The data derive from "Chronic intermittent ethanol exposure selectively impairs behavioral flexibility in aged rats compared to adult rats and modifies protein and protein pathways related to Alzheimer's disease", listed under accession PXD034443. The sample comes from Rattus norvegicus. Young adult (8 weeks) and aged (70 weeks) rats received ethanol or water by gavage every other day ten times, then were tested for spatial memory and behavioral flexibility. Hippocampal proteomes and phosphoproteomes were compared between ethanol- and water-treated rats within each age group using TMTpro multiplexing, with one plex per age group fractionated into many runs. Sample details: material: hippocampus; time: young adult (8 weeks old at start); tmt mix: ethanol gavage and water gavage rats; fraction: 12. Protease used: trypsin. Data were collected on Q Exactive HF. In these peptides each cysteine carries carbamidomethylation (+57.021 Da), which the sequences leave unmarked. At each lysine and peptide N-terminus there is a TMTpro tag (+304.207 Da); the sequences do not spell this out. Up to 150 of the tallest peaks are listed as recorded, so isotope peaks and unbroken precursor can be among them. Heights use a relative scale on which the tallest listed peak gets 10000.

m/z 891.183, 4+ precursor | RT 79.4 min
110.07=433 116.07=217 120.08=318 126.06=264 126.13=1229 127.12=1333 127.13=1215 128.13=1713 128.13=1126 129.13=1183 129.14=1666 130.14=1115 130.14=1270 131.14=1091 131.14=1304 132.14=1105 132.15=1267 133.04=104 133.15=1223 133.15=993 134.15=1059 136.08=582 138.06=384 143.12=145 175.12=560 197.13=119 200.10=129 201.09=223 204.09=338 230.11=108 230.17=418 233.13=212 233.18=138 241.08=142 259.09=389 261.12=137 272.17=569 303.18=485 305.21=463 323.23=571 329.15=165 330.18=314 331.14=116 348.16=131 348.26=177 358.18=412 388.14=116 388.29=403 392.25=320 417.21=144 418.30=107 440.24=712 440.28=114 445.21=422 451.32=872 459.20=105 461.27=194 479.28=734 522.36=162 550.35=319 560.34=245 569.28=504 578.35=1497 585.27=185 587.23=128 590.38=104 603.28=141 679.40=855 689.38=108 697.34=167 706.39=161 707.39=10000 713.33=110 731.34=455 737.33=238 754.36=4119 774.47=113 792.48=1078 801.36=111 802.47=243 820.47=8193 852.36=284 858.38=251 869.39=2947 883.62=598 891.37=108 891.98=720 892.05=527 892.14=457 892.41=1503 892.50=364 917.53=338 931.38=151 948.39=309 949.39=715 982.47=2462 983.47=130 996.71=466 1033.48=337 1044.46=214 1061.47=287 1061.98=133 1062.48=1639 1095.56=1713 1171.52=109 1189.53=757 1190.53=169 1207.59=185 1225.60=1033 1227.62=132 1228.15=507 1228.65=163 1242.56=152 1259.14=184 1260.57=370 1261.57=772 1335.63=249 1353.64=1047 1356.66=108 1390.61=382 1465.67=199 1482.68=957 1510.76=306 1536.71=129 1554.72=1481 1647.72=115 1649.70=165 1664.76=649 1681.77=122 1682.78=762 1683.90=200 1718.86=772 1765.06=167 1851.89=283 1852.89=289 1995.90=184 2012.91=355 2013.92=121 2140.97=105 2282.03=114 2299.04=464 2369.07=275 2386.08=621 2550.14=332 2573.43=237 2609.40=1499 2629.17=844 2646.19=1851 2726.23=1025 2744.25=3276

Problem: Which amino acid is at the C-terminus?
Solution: Arginine (R)

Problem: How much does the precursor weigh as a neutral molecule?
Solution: Neutral mass: 3560.703 Da; formula: (m/z − 1.00728) × 4.

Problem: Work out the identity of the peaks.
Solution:
  175.12 y1
  303.18 y2
  440.24 y3
  569.28 y4
  697.34 y5
  754.36 y6
  869.39 y7
  982.47 y8
  1095.56 y9
  1353.64 y11
  1482.68 y12
  1681.77 y14
  1851.89 y16
  392.25 b1
  479.28 b2
  578.35 b3
  707.39 b4
  820.47 b5
  917.53 b6
  737.33 y6-NH3
  852.36 y7-NH3
  1335.63 y11-H2O
  1536.71 y13-NH3
  1664.76 y14-NH3
  461.27 b2-H2O
  560.34 b3-H2O
  689.38 b4-H2O
  802.47 b5-H2O
  550.35 a3
  679.40 a4
  792.48 a5
  200.10 internal QA
  201.09 internal AE
  230.11 internal TQ
  233.13 internal PY-CO
  241.08 internal EE-H2O
  259.09 internal EE
  261.12 internal PY
  329.15 internal QAE
  331.14 internal CGI
  348.16 internal PYS
  358.18 internal PPY
  388.14 internal EEE
  445.21 internal PPYS
  459.20 internal QCGI
  603.28 internal PPYSGT
  110.07 Imm-H
  133.04 Imm-C(cam)
  136.08 Imm-Y
  305.21 cleaved tag
  126.13 reporter ion
  127.12 reporter ion
  127.13 reporter ion
  128.13 reporter ion
  128.13 reporter ion
  129.13 reporter ion
  129.14 reporter ion
  130.14 reporter ion
  130.14 reporter ion
  131.14 reporter ion
  131.14 reporter ion
  132.14 reporter ion
  132.15 reporter ion
  133.15 reporter ion
  133.15 reporter ion
  134.15 reporter ion
  983.47 y8 isotope
  1852.89 y16 isotope

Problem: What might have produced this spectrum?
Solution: SSVELPPYSGTQCGIQAEEELLDGQEHQR, probability 99%

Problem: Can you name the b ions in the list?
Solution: b1, b2, b3, b4, b5 and b6.

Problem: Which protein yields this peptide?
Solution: Ubiquitin carboxyl-terminal hydrolase 10 (Usp10, Q3KR59), residues 27 to 55.